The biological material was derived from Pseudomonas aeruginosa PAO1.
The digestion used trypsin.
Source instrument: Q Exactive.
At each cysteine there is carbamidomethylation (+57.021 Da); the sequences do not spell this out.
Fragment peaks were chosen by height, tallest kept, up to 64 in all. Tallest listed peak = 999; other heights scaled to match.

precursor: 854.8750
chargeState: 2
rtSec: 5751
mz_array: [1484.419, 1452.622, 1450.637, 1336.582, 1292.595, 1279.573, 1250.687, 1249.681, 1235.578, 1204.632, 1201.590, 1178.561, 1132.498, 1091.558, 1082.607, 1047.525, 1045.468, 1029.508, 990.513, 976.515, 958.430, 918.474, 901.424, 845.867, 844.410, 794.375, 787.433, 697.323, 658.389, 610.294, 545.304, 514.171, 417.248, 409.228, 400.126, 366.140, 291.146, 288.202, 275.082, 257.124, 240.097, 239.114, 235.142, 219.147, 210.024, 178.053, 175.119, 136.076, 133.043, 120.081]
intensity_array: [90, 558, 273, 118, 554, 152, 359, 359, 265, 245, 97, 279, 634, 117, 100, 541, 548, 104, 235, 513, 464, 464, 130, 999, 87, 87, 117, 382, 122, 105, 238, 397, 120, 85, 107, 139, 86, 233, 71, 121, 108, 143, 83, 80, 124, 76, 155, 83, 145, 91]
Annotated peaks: imm. C(cam) at 133.04; y1+ at 175.12; b2-H2O+ at 239.11; b2-NH3+ at 240.10; b2+ at 257.12; int. CGG at 275.08; y2+ at 288.20; b3-NH3+ at 400.13; y3+ at 417.25; b5-NH3+ at 514.17; y4+ at 545.30; y5+ at 658.39; y6+ at 787.43; prec-H2O++ at 845.87; y7+ at 918.47; y8-H2O+ at 1029.51; y8+ at 1047.53; y9+ at 1178.56; y10+ at 1235.58; y11+ at 1292.60; y12+ at 1452.62
Putative peptide: QQCGGMEMEIQELR
ID confidence: 99%
Molecular formula: C67H113N21O25S3
Precursor error: -1.4 ppm
Bonds covered: 12 of 13
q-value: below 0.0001
Species: Pseudomonas aeruginosa
Neutral mass: 1707.735 Da
Apparently also in the isolation window: GSLGGGFSSGGFSGGSFSR (2+, m/z 854.39): y6+ at 610.29; y7+ at 697.32; y11+ at 1045.47; y12+ at 1132.50; y13+ at 1279.57; y16+ at 1450.64